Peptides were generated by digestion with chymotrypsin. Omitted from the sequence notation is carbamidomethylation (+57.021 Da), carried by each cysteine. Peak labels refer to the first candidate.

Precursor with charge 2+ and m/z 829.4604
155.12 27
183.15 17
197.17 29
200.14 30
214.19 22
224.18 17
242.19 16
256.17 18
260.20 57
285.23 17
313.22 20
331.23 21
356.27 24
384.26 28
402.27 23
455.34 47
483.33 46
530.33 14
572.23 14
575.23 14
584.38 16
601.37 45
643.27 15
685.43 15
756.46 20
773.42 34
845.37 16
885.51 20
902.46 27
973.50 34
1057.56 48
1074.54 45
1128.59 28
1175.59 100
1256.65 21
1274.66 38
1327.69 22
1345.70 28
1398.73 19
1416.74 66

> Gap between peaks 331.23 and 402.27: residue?
The difference is 71.04, which corresponds to alanine (A), residue mass 71.04.

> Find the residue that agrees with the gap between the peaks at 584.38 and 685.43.
The spacing of 101.05 matches threonine (T), whose residue mass is 101.05.

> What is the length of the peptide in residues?
It has 17 residues.

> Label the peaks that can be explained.
int AK at 200.14 | a2 at 214.19 | b2-H2O at 224.18 | b2 at 242.19 | int IAA at 256.17 | y2 at 260.20 | a3 at 285.23 | b3 at 313.22 | y3 at 331.23 | a4 at 356.27 | b4 at 384.26 | y4 at 402.27 | a5 at 455.34 | b5 at 483.33 | y5 at 530.33 | b6 at 584.38 | y6 at 601.37 | b7 at 685.43 | b8 at 756.46 | y8 at 773.42 | b9 at 885.51 | y9 at 902.46 | y10 at 973.50 | b11 at 1057.56 | y11 at 1074.54 | b12 at 1128.59 | y12 at 1175.59 | b13 at 1256.65 | y13 at 1274.66 | b14 at 1327.69 | y14 at 1345.70 | b15 at 1398.73 | y15 at 1416.74

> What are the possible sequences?
KIAAVTTAEGDAQAAKL
Est. probability: 99%
Other candidates: none found

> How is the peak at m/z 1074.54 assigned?
Assignment for m/z 1074.54: y11, i.e. the last 11 residues (TAEGDAQAAKL), charge 1+.

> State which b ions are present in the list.
b2, b3, b4, b5, b6, b7, b8, b9, b11, b12, b13, b14 and b15.